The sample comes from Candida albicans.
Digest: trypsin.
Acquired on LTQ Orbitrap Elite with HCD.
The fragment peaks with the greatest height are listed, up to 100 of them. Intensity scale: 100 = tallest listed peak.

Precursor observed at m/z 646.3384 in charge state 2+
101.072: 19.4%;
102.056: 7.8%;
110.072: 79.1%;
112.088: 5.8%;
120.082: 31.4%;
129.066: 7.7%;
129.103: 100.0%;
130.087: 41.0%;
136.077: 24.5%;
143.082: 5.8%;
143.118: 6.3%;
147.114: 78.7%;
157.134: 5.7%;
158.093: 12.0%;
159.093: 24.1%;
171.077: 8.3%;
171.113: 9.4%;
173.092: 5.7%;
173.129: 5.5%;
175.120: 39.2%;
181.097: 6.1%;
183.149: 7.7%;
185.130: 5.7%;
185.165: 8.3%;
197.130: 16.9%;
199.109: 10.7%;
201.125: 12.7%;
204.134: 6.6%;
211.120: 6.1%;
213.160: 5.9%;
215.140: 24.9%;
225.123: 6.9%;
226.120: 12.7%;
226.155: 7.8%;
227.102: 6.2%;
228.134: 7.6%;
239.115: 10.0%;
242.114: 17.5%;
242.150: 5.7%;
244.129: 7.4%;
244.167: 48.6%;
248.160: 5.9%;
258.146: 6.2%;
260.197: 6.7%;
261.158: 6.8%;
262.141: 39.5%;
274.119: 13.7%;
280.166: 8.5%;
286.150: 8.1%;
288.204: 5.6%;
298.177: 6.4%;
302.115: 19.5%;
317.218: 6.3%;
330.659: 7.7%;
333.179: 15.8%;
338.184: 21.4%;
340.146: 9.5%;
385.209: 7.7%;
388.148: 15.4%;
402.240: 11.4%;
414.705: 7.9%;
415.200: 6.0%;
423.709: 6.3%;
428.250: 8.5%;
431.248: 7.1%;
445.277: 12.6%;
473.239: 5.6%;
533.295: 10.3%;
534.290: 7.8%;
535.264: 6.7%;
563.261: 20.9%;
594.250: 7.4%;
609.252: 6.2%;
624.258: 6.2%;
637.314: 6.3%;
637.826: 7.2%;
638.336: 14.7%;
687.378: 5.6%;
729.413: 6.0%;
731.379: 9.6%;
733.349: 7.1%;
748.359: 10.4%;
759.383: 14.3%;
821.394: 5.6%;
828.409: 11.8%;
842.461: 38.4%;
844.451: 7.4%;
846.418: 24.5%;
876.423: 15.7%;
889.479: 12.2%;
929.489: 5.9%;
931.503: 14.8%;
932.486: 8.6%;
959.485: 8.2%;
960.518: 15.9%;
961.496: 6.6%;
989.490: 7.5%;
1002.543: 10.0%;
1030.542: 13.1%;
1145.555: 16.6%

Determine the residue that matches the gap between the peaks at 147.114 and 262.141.
The spacing comes out at 115.027. That corresponds to aspartate (D), residue mass 115.027.

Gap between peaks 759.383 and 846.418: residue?
Between the peaks lies a gap of 87.035, matching serine (S), for which the residue mass is 87.032.

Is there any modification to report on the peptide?
No, none.

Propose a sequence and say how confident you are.
* RENYPVSLADK - 0.99

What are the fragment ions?
147.11 is y1 | 262.14 is y2 | 333.18 is y3 | 533.30 is y5 | 729.41 is y7 | 286.15 is b2 | 563.26 is b4 | 330.66 is b5(2+) | 759.38 is b6 | 846.42 is b7 | 423.71 is b7(2+) | 959.49 is b8 | 1030.54 is b9 | 1145.56 is b10 | 129.10 is y1-H2O | 130.09 is y1-NH3 | 244.13 is y2-H2O | 428.25 is y4-H2O | 258.15 is y5-H2O(2+) | 989.49 is y9-NH3 | 828.41 is b7-H2O | 414.71 is b7-H2O(2+) | 415.20 is b7-NH3(2+) | 535.26 is a4 | 931.50 is a8 | 1002.54 is a9 | 637.83 is parent-NH3(2+) | 102.06 is immonium E | 112.09 is immonium R-NH3 | 136.08 is immonium Y

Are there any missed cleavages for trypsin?
The enzyme failed to cut after R1, giving a count of 1.